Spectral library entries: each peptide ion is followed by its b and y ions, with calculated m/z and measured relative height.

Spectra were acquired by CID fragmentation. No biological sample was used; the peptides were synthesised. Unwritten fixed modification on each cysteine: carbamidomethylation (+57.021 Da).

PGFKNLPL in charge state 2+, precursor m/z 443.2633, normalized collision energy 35
155.081   6 b2,
229.155   100 y2,
302.150   6 b3,
329.190   2 b6²⁺,
342.239   9 y3,
377.716   50 b7²⁺,
430.245   11 b4,
544.288   5 b5,
584.377   6 y5,
657.372   95 b6,
731.445   14 y6,
754.425   2 b7,
788.466   20 y7

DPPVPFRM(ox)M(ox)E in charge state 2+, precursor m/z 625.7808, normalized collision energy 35
213.087   3 b2,
310.140   14 b3,
409.208   44 b4,
421.680   13 y6²⁺,
442.131   1 y3,
478.737   2 b8²⁺,
519.741   21 y8²⁺,
552.254   26 b9²⁺,
568.267   66 y9²⁺,
598.232   7 y4,
653.329   2 b6,
745.301   2 y5,
842.354   100 y6,
941.422   3 y7,
956.466   1 b8,
1038.475   15 y8,
1103.501   1 b9

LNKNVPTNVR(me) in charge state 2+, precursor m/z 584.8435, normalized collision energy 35
189.135   1 y1,
228.134   3 b2,
356.229   5 b3,
470.272   12 b4,
471.280   43 y8²⁺,
503.294   2 y4,
528.301   9 y9²⁺,
569.341   42 b5,
600.346   100 y5,
699.415   26 y6,
813.458   54 y7,
941.553   5 y8,
980.552   2 b9